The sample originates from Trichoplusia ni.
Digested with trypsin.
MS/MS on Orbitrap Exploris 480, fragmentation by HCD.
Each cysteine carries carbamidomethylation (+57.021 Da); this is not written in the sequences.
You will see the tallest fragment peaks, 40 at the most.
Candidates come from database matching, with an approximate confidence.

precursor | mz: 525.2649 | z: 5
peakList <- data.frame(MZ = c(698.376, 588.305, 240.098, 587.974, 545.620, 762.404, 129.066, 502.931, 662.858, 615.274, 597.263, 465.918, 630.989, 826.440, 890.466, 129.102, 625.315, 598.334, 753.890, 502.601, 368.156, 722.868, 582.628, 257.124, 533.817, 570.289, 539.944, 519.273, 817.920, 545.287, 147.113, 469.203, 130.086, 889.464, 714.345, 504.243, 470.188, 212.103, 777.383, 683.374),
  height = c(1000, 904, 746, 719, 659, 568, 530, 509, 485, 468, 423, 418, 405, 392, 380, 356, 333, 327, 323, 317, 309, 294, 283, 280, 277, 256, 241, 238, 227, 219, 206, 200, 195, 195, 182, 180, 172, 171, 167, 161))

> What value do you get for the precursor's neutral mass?
It is 2621.288 Da, since (m/z − 1.00728) × 5 gives that value.

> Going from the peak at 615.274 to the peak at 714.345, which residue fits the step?
Peak-to-peak difference 99.071; matches valine (V), residue mass 99.068.

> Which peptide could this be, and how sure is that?
QQETQVEQQQAEETRHQRAVAK (very strong)

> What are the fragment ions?
y1 (147.113), y9²⁺ (533.817), y10²⁺ (598.334), y11²⁺ (662.858), y12²⁺ (698.376), y12³⁺ (465.918), y13²⁺ (762.404), y14²⁺ (826.440), y15²⁺ (890.466), b2 (257.124), b5 (615.274), b6 (714.345), y1-H2O (129.102), y1-NH3 (130.086), y13-NH3²⁺ (753.890), y14-NH3²⁺ (817.920), b2-NH3 (240.098), b3-H2O (368.156), b4-H2O (469.203), b4-NH3 (470.188), b5-H2O (597.263)

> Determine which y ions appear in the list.
y1, y9, y10, y11, y12, y13, y14 and y15.